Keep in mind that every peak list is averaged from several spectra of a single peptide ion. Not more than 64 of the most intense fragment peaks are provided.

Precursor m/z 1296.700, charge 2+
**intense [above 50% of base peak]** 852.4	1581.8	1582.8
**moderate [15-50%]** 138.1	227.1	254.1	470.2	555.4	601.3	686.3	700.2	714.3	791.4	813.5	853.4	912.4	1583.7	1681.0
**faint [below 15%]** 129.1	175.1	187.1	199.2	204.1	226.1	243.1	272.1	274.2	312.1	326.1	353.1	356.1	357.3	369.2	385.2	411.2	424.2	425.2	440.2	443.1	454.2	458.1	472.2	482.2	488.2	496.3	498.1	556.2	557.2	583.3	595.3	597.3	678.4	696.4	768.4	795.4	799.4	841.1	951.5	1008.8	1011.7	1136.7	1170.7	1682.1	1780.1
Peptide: LLESTGIVVVPGSGFGQVPGTWHVR
Match probability: 99%
Modified residues: none
Theoretical neutral mass: 2591.3860 Da
Cleavages seen: 14 of 24
Stretches of unproven order: T5-G6, P11-Q17, P19-T21
Annotation:
y(1) 175.1
a(2) 199.2
b(2) 227.1
y(2) 274.2
b(3) 356.1
y(3) 411.2
b(4) 443.1
b(6)-H2O 583.3
y(4) 597.3
b(6) 601.3
b(7)-H2O 696.4
b(7) 714.3
y(15)(2+) 791.4
b(8)-H2O 795.4
b(8) 813.5
y(16)(2+) 841.1
y(7) 852.4
y(7)+i 853.4
b(9) 912.4
y(8) 951.5
b(10) 1011.7
y(15) 1581.8
y(15)+i 1582.8
y(16) 1681.0
y(16)+i 1682.1

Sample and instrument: Material from Zea mays was analysed. Tandem mass spectra were obtained by HCD. Fragment tolerance: 0.5 m/z.